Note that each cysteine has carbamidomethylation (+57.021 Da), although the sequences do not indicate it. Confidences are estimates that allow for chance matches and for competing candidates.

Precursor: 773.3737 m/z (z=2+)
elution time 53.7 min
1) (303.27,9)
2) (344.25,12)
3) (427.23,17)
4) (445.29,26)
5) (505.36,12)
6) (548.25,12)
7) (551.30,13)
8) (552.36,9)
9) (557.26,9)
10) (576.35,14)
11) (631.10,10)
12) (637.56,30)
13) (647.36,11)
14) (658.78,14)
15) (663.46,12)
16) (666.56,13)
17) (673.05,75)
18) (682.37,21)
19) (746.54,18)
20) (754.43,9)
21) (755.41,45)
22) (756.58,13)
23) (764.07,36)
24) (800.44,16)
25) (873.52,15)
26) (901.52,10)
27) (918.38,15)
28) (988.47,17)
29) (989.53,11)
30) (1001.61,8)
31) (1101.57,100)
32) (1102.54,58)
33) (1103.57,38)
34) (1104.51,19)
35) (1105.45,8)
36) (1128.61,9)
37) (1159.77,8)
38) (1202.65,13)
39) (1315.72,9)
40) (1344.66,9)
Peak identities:
303.27,y2 +QR
505.36,y4 +SD
576.35,y5 +A
647.36,y6 +A
746.54,y7 +V
1101.57,y10 +PEE
551.30,y10++
1202.65,y11 +T
1315.72,y12 +L
344.25,b3 +TEL
445.29,b4 +T
800.44,b7 +PEE
1128.61,b11
427.23,b4-H2O
764.07,p-H2O++
1102.54,y10 iso1
Match: TELTPEEVAASDQR
P(correct): 99%
Could also be: none in contention
Intensity explained: 47% | Bonds covered: 9 of 13 | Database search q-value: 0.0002 | Protein match: Membrane protein (MXAN_5028, Q1D2E0) | Position in protein: 285-298 | Precursor neutral mass: 1544.733 Da | Order taken from the database: T1-E2, P5-E7, Q13-R14

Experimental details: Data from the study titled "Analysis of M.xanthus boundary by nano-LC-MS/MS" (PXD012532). The material is from Myxococcus xanthus DK 1622. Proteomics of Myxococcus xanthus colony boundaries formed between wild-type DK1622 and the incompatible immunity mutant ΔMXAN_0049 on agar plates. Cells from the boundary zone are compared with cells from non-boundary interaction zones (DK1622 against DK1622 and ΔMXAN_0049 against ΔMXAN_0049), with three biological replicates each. Sample details: strain: DK1622; material: colony cells from interaction zone; medium: CTT agar (1.5%); pairing: wild type with wild type (non-boundary); genotype: wild type. The digest was prepared with trypsin. Instrument: LTQ Orbitrap Velos, CID. Expect fragment mass errors of up to 0.5 m/z.